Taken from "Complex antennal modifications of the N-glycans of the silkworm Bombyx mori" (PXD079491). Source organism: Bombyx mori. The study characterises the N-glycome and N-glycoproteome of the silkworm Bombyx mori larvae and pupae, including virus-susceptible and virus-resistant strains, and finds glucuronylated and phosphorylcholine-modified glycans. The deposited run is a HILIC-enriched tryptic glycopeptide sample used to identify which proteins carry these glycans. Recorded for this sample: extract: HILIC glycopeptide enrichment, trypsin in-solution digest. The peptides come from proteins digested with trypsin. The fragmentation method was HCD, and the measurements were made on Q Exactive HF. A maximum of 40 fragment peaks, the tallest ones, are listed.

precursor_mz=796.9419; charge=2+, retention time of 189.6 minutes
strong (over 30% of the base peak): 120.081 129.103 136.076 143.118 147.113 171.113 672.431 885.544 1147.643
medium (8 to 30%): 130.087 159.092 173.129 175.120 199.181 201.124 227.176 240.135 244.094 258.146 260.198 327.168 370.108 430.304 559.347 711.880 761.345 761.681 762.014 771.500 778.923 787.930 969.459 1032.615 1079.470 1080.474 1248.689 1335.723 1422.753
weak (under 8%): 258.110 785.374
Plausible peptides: {"GISSTDFNVLEGLIK": 0.99}
Modified residues: none; Chemical formula: C71H117N17O24; Calculated monoisotopic mass: 1591.8457 Da; Matched intensity: 75%; Bond coverage: 12 of 14; Precursor neutral mass: 1591.869 Da
Ion assignments: imm. F (120.081) | y(1)-H2O (129.103) | y(1)-NH3 (130.087) | a(2) (143.118) | y(1) (147.113) | b(2) (171.113) | int IS-CO (173.129) | int LI-CO (199.181) | int IS (201.124) | int LI (227.176) | b(3)-H2O (240.135) | b(3) (258.146) | y(2) (260.198) | b(4)-H2O (327.168) | y(4) (430.304) | y(5) (559.347) | y(6) (672.431) | y(13)^2 (711.880) | y(7) (771.500) | precursor-H2O^2 (787.930) | y(8) (885.544) | y(9) (1032.615) | y(10) (1147.643) | y(11) (1248.689) | y(12) (1335.723) | y(13) (1422.753)